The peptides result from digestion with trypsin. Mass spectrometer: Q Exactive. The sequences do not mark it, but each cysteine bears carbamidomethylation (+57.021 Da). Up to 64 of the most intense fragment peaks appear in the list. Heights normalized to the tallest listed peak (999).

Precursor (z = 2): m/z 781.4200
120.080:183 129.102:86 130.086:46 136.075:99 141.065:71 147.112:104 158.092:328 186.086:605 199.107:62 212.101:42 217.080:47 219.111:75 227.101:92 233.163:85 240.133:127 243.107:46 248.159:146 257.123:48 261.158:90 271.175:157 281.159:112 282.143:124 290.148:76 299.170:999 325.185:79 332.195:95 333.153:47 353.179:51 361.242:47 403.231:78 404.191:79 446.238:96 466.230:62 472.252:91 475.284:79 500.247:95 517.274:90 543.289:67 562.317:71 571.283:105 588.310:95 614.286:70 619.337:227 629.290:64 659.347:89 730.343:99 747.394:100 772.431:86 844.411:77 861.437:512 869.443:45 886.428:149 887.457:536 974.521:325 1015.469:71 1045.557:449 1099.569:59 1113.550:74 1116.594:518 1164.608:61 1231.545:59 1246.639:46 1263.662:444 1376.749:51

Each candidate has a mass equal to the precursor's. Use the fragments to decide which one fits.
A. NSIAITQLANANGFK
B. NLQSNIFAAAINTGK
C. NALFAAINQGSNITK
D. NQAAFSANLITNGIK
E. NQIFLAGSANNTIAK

Answer: C
Match counts for b and y ions: 1 for A, 1 for B, 18 for C, 2 for D and 2 for E.

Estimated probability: 99%
Annotation:
* 147.112 = y1
* 248.159 = y2
* 361.242 = y3
* 475.284 = y4
* 562.317 = y5
* 619.337 = y6
* 747.394 = y7
* 861.437 = y8
* 974.521 = y9
* 1045.557 = y10
* 1116.594 = y11
* 1263.662 = y12
* 1376.749 = y13
* 186.086 = b2
* 299.170 = b3
* 446.238 = b4
* 517.274 = b5
* 588.310 = b6
* 129.102 = y1-H2O
* 130.086 = y1-NH3
* 844.411 = y8-NH3
* 1099.569 = y11-NH3
* 1246.639 = y12-NH3
* 281.159 = b3-H2O
* 282.143 = b3-NH3
* 500.247 = b5-NH3
* 571.283 = b6-NH3
* 158.092 = a2
* 271.175 = a3
* 219.111 = int. FA
* 233.163 = int. LF-CO
* 243.107 = int. NQ
* 261.158 = int. LF
* 290.148 = int. FAA
* 332.195 = int. ALF
* 403.231 = int. ALFA
* 120.080 = F immonium